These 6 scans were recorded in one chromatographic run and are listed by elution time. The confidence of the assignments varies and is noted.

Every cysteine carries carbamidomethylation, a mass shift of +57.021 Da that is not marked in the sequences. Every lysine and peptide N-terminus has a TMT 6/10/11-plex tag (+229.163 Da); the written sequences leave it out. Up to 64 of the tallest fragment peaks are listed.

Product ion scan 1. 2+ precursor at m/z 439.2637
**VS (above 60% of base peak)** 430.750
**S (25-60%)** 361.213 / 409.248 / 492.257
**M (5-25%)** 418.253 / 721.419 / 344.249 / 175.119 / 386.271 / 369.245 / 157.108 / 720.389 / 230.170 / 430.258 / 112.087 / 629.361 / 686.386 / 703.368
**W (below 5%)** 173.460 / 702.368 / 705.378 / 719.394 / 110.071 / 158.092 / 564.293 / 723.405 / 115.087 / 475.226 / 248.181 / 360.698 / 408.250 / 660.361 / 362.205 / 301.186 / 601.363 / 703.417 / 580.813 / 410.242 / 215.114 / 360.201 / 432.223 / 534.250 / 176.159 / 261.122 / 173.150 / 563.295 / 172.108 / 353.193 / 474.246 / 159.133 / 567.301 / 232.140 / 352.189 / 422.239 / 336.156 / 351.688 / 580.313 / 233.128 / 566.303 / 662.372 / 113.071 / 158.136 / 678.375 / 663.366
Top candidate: no reliable match

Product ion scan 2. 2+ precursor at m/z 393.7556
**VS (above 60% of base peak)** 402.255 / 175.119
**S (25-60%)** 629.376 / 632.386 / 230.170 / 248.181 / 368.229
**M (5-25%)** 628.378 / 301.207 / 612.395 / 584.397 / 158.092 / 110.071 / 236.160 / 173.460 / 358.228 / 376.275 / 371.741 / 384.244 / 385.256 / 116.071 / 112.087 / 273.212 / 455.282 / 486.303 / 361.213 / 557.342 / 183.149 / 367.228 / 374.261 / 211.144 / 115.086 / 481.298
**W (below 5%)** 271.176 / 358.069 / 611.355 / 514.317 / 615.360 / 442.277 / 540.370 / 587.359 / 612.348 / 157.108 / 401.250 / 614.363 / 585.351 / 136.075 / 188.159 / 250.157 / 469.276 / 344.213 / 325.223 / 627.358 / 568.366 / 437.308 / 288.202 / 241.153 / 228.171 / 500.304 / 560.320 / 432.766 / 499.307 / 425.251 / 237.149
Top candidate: unassigned

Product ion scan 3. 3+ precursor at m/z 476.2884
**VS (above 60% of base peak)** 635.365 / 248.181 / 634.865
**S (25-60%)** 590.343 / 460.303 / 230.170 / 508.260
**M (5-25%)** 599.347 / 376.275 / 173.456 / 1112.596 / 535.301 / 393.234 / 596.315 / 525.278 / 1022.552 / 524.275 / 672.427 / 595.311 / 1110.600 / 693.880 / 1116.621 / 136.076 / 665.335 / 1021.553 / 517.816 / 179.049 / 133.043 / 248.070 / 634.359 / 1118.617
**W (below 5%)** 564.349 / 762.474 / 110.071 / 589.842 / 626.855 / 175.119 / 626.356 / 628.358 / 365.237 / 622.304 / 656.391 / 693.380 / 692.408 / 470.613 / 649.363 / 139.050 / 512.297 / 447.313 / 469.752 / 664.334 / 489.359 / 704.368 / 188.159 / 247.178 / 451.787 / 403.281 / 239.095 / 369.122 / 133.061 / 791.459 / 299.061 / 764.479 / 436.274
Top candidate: unknown

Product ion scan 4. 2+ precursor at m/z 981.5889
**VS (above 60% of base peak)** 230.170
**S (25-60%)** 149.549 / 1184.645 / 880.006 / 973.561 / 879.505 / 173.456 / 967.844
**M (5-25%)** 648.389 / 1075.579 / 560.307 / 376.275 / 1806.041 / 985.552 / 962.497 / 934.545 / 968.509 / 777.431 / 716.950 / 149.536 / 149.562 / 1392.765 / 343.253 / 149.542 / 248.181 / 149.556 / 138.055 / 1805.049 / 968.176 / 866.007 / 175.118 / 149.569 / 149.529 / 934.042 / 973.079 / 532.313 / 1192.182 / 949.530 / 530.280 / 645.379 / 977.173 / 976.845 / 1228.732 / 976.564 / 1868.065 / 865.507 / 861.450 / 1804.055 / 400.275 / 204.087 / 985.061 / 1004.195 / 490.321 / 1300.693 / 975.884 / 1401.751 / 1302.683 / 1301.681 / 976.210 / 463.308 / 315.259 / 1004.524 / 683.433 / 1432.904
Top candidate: NADKVLELMNK
ID confidence: 0.90
Peak assignments:
ion	m/z
whole tag	230.17
y1+	376.28
y2+	490.32
b3+	530.28
y8++	716.95
precursor-NH3++	973.08
y6+	976.56
b7+	1228.73
y8+	1432.90
Further peaks fit a co-eluting peptide: LGCPGFTLPEVKPNPVEGGASK (3+, m/z 981.22): b2+ 400.28, y2+ 463.31, b3+ 560.31, y5+ 648.39, y6+ 777.43, b6+ 861.45, b7+ 962.50, b8+ 1075.58, y10+ 1184.65, b10+ 1301.68

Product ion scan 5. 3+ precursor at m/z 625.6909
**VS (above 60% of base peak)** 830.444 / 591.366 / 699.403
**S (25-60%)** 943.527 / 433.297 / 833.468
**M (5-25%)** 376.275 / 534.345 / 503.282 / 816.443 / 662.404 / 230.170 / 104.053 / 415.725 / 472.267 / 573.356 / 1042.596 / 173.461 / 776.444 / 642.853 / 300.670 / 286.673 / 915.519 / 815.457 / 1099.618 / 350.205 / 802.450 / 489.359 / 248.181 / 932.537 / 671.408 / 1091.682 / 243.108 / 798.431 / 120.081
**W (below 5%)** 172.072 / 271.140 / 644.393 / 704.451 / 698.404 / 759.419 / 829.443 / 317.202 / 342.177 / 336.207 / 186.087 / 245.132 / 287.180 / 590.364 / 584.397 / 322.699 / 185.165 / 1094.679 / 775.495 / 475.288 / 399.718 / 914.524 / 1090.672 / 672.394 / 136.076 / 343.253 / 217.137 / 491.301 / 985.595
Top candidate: SWPVMLVGNAGTGK
ID confidence: 0.99
Peak assignments:
ion	m/z
imm M	104.05
internal GN	172.07
internal NA	186.09
internal ML-CO	217.14
whole tag	230.17
internal GNA	243.11
internal ML	245.13
internal VGN	271.14
y4-H2O++	287.18
b1+	317.20
y5-H2O++	322.70
internal VGNA	342.18
y1+	376.28
y2+	433.30
a2+	475.29
b2+	503.28
y3+	534.35
y4-H2O+	573.36
y4+	591.37
y5-H2O+	644.39
y5+	662.40
a4+	671.41
b4+	699.40
y6-NH3+	759.42
y6+	776.44
a5+	802.45
y7-H2O+	815.46
y7-NH3+	816.44
b5+	830.44
y7+	833.47
y8-H2O+	914.52
y8+	932.54
b6+	943.53
b7+	1042.60
b8+	1099.62

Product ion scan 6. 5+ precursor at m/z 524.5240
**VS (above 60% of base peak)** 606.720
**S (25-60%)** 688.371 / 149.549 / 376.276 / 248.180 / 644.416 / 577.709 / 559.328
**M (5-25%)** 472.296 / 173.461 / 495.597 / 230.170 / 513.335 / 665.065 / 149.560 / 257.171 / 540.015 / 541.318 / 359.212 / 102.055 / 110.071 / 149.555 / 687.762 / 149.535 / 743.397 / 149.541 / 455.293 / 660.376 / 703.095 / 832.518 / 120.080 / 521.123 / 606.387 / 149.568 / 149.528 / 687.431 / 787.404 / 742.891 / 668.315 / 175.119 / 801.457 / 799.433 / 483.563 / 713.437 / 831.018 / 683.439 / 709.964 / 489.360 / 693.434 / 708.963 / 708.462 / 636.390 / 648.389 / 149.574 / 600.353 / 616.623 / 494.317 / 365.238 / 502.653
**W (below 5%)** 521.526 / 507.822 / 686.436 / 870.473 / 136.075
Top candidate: not identified

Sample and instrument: The analysed material came from Homo sapiens. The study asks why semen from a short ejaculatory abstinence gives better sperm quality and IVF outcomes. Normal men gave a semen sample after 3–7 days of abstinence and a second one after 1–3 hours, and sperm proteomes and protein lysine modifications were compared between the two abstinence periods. Conditions of this sample: material: sperm from semen; clinical group: normal. The proteins underwent trypsin digestion. The measurements used Orbitrap Fusion as the mass spectrometer and HCD for fragmentation.